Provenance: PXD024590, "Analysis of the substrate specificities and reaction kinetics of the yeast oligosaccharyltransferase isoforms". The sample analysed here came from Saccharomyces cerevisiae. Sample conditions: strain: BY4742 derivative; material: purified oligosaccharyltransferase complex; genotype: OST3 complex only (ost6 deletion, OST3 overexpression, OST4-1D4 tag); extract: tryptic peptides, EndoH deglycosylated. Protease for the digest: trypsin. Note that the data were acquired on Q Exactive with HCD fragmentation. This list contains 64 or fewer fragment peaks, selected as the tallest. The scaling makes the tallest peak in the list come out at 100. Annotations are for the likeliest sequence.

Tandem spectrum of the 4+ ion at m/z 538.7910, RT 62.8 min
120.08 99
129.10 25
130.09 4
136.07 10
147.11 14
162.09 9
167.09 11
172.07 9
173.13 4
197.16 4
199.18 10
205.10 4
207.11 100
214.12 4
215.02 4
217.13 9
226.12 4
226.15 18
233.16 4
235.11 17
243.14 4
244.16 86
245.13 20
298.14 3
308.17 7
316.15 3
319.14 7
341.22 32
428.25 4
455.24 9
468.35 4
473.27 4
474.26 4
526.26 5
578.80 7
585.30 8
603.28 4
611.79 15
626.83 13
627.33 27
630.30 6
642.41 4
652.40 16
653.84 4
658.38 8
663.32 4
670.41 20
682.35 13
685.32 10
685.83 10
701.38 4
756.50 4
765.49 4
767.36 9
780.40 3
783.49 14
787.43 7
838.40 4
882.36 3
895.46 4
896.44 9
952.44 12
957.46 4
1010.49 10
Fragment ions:
147.11  y1
244.16  y2
341.22  y3
428.25  y4
630.30  y6
767.36  y7
838.40  y8
952.44  y9
526.26  y10++
611.79  y12++
685.32  y13++
468.35  b4
670.41  b6
783.49  b7
129.10  y1-H2O
130.09  y1-NH3
226.15  y2-H2O
603.28  y12-NH3++
652.40  b6-H2O
765.49  b7-H2O
642.41  a6
172.07  int(GN)
205.10  int(FG)
214.12  int(NV)
298.14  int(LDS-H2O)
316.15  int(LDS)
319.14  int(FGN)
120.08  F immonium
685.83  y13++ isotope
Putative peptide: KIILDSLFGNVNAHDSSPPK 99%
Modified residues: none; Elemental formula: C96H154N26O30; Theoretical neutral mass: 2151.1324 Da; Mass error: +1.1 ppm; Backbone bonds with an ion: 13 of 19; Protein: Protein JSN1 (JSN1, P47135); Residues: 833-852; Organism: Saccharomyces cerevisiae; Neutral mass: 2151.135 Da; Order not fixed by the main ion series: K1-L4, D5-S6, G9-N10, D15-S16